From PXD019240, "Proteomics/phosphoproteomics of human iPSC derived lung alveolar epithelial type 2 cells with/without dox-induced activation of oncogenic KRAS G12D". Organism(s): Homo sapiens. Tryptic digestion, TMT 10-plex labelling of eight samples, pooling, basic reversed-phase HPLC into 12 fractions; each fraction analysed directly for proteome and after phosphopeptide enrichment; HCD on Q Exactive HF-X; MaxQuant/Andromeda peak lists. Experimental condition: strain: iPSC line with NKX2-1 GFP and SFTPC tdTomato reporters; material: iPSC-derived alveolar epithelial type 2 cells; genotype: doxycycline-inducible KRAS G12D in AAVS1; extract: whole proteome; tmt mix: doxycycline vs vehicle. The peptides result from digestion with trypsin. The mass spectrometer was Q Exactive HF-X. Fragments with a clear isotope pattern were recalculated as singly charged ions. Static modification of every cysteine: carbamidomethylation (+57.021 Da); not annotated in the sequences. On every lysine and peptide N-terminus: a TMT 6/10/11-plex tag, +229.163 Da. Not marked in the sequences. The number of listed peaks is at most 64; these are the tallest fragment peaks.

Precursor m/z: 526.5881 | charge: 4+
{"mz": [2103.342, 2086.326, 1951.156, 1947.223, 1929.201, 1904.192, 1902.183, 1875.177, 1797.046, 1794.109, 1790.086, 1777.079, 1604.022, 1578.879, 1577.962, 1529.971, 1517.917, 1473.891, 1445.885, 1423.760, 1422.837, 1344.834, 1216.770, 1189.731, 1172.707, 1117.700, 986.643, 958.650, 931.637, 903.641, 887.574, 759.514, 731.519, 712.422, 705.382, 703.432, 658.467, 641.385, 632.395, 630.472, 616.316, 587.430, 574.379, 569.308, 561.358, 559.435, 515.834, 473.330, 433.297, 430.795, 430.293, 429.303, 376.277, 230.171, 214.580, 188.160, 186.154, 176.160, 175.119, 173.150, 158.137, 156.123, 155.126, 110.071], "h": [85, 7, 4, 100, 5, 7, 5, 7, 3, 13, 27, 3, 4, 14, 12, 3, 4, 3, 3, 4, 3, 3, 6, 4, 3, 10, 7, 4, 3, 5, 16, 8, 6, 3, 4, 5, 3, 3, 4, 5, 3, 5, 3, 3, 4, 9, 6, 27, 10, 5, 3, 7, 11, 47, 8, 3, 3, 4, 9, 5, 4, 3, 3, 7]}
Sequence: KATQVGEKTPK, near certain, 99%
Calculated mass: 2102.3235 Da
Mass error: -0.1 ppm
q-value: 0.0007
Protein: Vasodilator-stimulated phosphoprotein (VASP, P50552)
Protein positions: 276-286
Taxon: Homo sapiens
Marked peaks: 2103.342: p; 230.171: tag ion; 473.330: y2; 887.574: b4; 376.277: y1; 1117.700: y6; 559.435: a1; 759.514: b3; 986.643: b5; 1216.770: y7; 731.519: a3; 587.430: b1; 630.472: a2; 958.650: a5; 658.467: b2; 1172.707: b7; 574.379: y3; 1344.834: y8; 931.637: y4; 1529.971: b8; 1445.885: y9